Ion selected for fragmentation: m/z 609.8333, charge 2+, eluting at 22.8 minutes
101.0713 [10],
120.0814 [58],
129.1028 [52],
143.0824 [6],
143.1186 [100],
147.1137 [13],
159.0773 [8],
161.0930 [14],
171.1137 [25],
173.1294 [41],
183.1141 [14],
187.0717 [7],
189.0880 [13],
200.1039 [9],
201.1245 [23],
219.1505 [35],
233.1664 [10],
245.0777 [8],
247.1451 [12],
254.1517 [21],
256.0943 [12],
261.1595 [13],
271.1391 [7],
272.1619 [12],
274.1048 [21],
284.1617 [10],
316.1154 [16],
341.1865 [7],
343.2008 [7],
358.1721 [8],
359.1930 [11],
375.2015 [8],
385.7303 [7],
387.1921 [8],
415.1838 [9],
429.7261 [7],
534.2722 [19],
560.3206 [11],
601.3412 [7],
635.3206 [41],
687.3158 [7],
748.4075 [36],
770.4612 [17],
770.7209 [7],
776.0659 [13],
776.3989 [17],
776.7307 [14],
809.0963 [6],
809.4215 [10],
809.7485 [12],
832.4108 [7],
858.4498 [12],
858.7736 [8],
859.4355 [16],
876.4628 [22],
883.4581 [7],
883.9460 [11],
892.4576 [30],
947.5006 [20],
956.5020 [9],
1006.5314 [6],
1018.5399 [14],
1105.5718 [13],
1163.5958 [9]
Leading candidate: LSAAQITGMQAK (confidence 0.99)
Monoisotopic mass: 1217.6438 Da
Precursor mass error: +6.8 ppm
Backbone bonds with an ion: 8 of 11
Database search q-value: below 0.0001
Measured neutral mass: 1217.652 Da
Residues the ladder does not order: G8-A11
Peak labels:
  101.07 immonium Q
  129.10 y1-H2O
  147.11 y1
  173.13 a2
  183.11 b2-H2O
  201.12 b2
  254.15 b3-H2O
  271.14 AAQ internal
  272.16 b3
  343.20 b4
  358.17 SAAQ internal
  429.73 y8-H2O^2
  534.27 y5
  635.32 y6
  748.41 y7
  858.45 y8-H2O
  859.44 y8-NH3
  876.46 y8
  947.50 y9
  1018.54 y10
  1105.57 y11

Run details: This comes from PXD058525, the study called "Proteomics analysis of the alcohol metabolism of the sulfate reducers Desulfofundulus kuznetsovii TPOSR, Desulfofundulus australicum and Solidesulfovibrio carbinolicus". Mid-exponential cells pelleted, sonicated, reduced (DTT), urea-denatured, acrylamide-alkylated, protein aggregation capture on magnetic beads, on-bead trypsin digestion, C8 cleanup; label-free nLC-MS/MS on Orbitrap Exploris 480. Conditions of this sample: material: cells; genotype: wild type; treatment: electron donor: methanol; dose: 20 mM; medium: sulfate basal medium with cobalt and vitamin B12; time: mid-exponential phase. Peptides were produced with trypsin as the protease. Acquisition details: instrument Orbitrap Exploris 480, fragmentation HCD.